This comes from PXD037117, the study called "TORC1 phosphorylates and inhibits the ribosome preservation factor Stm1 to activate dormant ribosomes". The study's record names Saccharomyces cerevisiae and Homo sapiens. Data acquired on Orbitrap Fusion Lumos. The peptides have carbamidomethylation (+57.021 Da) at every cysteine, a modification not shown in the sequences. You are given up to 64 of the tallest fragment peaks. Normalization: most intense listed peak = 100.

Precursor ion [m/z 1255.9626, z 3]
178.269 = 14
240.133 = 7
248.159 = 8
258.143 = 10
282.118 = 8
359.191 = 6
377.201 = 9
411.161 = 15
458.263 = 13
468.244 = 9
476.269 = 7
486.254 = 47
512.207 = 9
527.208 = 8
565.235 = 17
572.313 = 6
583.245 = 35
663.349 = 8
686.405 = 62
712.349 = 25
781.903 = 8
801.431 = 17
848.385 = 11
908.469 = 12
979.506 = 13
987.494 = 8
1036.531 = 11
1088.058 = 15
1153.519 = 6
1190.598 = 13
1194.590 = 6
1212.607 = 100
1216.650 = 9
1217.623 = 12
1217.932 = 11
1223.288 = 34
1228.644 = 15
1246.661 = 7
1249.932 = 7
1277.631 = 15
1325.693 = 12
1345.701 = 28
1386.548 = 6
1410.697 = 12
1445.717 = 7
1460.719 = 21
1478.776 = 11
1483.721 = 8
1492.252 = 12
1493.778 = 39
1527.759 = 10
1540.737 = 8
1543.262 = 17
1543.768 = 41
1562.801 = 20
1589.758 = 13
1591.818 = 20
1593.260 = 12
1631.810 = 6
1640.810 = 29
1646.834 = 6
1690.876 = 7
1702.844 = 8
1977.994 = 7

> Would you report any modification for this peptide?
Yes. Modification list: phosphorylation on S21.

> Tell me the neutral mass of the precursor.
Applying (m/z − 1.00728) × 3 yields 3764.866 Da.

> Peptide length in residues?
35 residues long.

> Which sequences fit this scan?
KEEVPEPVAGPIVESSVTEKS[Phospho]PALPQADDPIVETK (prob. 98%)

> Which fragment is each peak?
y2 +TK (248.159), y3 +E (377.201), y4 +V (476.269), y6 +PI (686.405), y7 +D (801.431), y9 +AD (987.494), y11 +PQ (1212.607), y12 +L (1325.693), y12++ (663.349), y14 +PA (1493.778), y29++ (1527.759), y31++ +PE (1640.810), b2 +KE (258.143), b4 +EV (486.254), b6 +PE (712.349), b8 +PV (908.469), b9 +A (979.506), b10 +G (1036.531), b12 +PI (1246.661), b19 (1977.994), b24++ (1277.631), b29++ (1540.737), y4-H2O (458.263), y11-H2O (1194.590), y15-H3PO4 (1562.801), y15-H3PO4++ (781.903), y29-H3PO4++ (1478.776), y31-H3PO4++ (1591.818), b2-H2O (240.133), b4-H2O (468.244), b12-H2O (1228.644), b16-NH3 (1631.810), b21-H3PO4++ (1088.058), a3 (359.191), precursor-H3PO4+++ (1223.288), int. PQADD (527.208)

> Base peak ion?
The signal at m/z 1212.607 is annotated y11: the last 11 residues (PQADDPIVETK), charge 1+.

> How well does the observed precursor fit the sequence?
The calculated m/z equals 1255.9622; accordingly, the error equals +0.3 ppm.

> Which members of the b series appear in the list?
b2, b4, b6, b8, b9, b10, b12, b19, b24 and b29.